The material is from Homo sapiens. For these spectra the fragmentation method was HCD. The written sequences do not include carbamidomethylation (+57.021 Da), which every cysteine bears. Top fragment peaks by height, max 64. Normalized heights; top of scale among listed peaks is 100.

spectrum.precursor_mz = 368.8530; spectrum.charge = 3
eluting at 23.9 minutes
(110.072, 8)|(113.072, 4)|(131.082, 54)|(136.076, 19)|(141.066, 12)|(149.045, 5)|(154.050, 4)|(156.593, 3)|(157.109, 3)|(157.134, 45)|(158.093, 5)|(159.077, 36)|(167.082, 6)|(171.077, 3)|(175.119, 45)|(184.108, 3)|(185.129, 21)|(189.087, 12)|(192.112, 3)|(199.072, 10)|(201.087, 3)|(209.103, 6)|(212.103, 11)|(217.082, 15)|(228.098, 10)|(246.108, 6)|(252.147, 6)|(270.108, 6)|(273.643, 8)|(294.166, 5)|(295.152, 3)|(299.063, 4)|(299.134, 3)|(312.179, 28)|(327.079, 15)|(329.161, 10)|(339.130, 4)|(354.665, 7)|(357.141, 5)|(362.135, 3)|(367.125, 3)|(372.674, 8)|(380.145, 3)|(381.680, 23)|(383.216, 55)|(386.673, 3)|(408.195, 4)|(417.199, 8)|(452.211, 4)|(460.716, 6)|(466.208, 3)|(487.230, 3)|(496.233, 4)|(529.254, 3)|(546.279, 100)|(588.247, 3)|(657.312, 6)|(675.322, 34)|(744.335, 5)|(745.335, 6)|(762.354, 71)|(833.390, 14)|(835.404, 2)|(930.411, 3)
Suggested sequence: IASASEYAHR, probability 99%
Precursor error: +1.1 ppm
Backbone bonds with an ion: 9 of 9
Source protein: Perilipin-3 (PLIN3, O60664)
Neutral mass: 1103.537 Da
Residues whose order the peaks leave open: none
Ion assignments:
110.07	Imm-H
131.08	internal AS-CO
136.08	Imm-Y
141.07	internal AS-H2O
156.59	y2++
157.11	y1-H2O
157.13	a2
158.09	y1-NH3
159.08	internal AS
175.12	y1
185.13	b2
189.09	internal SE-CO
192.11	y3++
199.07	internal SE-H2O
209.10	internal AH
217.08	internal SE
228.10	internal SAS-H2O
246.11	internal SAS
273.64	y4++
294.17	y2-H2O
295.15	y2-NH3
312.18	y2
329.16	y5-H2O++
362.14	internal SEY-H2O
372.67	y6-H2O++
380.15	internal SEY
381.68	y6++
383.22	y3
408.20	y7-H2O++
417.20	y7++
460.72	y8++
487.23	y9-H2O++
496.23	y9++
529.25	y4-NH3
546.28	y4
657.31	y5-H2O
675.32	y5
762.35	y6
833.39	y7